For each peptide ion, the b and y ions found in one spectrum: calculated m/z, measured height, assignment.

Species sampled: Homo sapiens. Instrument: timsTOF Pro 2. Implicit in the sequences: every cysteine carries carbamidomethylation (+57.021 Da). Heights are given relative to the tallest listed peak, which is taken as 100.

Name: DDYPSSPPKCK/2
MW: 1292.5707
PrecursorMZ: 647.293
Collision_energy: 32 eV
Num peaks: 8
231.0612 100 b2
307.1435 82 y2
394.1245 84 b3
629.3439 83 y5
665.2413 90 b6
803.4080 30 y7
900.4608 79 y8
1147.4724 52 b10

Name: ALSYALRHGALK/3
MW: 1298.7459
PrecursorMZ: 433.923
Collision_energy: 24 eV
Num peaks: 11
433.2720 52 y8++
485.2669 26 b9++
525.3143 29 y5
558.3196 100 y10++
577.3275 61 b11++
614.8617 33 y11++
681.4155 22 y6
794.4995 28 y7
865.5366 23 y8
969.5265 21 b9
1028.6000 18 y9

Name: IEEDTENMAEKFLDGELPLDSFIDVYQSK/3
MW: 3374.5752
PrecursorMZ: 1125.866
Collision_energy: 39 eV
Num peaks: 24
234.1448 38 y2
362.2034 32 y3
487.2035 36 b4
525.2667 38 y4
706.3588 53 y12++
739.3621 32 y6
762.9009 55 y13++
852.4462 35 y7
926.4013 50 b16++
969.9884 8 y17++
982.9433 100 b17++
999.5146 32 y8
1033.4143 40 b9
1086.5466 41 y9
1088.0117 31 b19++
1162.4569 19 b10
1201.5735 20 y10
1290.5519 33 b11
1314.6576 26 y11
1394.6730 45 y24++
1411.7103 30 y12
1502.7102 40 y26++
1524.7944 35 y13
1550.7043 9 b13

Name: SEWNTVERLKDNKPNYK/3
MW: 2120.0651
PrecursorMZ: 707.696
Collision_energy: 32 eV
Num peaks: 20
310.1761 37 y2
403.1612 72 b3
517.2042 66 b4
521.2719 35 y4
558.2776 36 b9++
638.3621 35 y10++
679.8386 69 b11++
717.3203 53 b6
736.8600 67 b12++
752.4175 13 y12++
763.4097 43 y6
800.9075 44 b13++
802.9414 37 y13++
849.4339 45 b14++
859.9628 77 y14++
878.4366 12 y7
906.4554 100 b15++
953.0025 61 y15++
987.9871 40 b16++
1115.5480 22 b9

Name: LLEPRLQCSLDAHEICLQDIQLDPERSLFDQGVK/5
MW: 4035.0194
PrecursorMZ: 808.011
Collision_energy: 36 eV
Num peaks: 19
431.2613 51 y4
447.2400 51 y8++
605.8343 27 b10++
638.3383 74 y11++
695.8517 93 y12++
752.3937 82 y13++
767.3958 93 b13++
816.4230 47 y14++
850.5145 53 b7
872.9650 52 y15++
930.4785 18 y16++
968.4744 61 b16++
1025.0165 77 b17++
1051.0498 71 y18++
1089.0458 29 b18++
1131.0652 100 y19++
1203.1012 41 b20++
1267.1305 45 b21++
1494.2336 6 b25++

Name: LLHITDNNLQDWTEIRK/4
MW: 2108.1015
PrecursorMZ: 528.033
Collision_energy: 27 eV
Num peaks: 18
289.6867 28 b5++
303.2139 66 y2
323.6978 53 y5++
364.2343 38 b3
416.2980 67 y3
477.3184 77 b4
538.2802 68 y8++
578.3661 47 b5
594.8222 31 y9++
646.3882 100 y5
651.8437 9 y10++
693.3930 37 b6
807.4359 43 b7
832.4676 36 y6
921.4789 34 b8
947.4945 30 y7
1034.5629 30 b9
1075.5531 36 y8

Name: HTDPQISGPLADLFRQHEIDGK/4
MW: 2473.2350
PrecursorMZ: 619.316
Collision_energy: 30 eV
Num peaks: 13
354.1408 61 b3
390.1878 74 b7++
579.2521 25 b5
679.3466 85 y11++
692.3362 35 b6
698.3468 44 y6
714.8651 100 y12++
771.4072 43 y13++
779.3682 49 b7
819.9335 73 y14++
848.4443 63 y15++
891.9603 6 y16++
1129.5748 13 y9

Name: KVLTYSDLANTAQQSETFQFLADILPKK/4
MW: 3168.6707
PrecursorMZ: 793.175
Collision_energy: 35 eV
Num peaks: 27
275.2078 94 y2
372.2605 100 y3
442.3024 38 b4
485.3446 94 y4
598.4286 41 y5
603.8219 71 b11++
605.3657 48 b5
692.3978 74 b6
713.4556 25 y6
784.4927 43 y7
807.4247 20 b7
818.9509 47 y14++
920.5088 52 b8
947.0095 25 y16++
982.5280 84 y17++
991.5459 62 b9
999.4944 57 b18++
1033.0519 76 y18++
1044.6451 54 y9
1090.0734 67 y19++
1105.5887 25 b10
1172.7037 41 y10
1206.6365 62 b11
1277.6736 25 b12
1319.7722 32 y11
1405.7322 48 b13
1533.7908 47 b14

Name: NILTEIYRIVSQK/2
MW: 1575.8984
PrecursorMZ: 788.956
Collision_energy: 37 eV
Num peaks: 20
275.1714 81 y2
341.2183 79 b3
362.2034 55 y3
442.2660 26 b4
461.2718 92 y4
571.3086 64 b5
574.3559 43 y5
684.3926 100 b6
730.4570 88 y6
847.4560 52 b7
893.5203 79 y7
1003.5571 41 b8
1006.6044 49 y8
1116.6411 66 b9
1135.6470 31 y9
1215.7096 62 b10
1236.6947 44 y10
1302.7416 62 b11
1349.7787 44 y11
1430.8002 38 b12

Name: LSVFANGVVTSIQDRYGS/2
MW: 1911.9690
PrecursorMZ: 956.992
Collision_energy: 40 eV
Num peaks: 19
300.1918 94 b3
447.2602 100 b4
482.2358 27 y4
518.2973 65 b5
597.2627 40 y5
632.3402 54 b6
689.3617 36 b7
725.3213 83 y6
788.4301 32 b8
838.4053 31 y7
887.4985 50 b9
925.4374 17 y8
988.5462 39 b10
1026.4851 44 y9
1125.5535 49 y10
1224.6219 41 y11
1281.6433 61 y12
1395.6863 50 y13
1466.7234 19 y14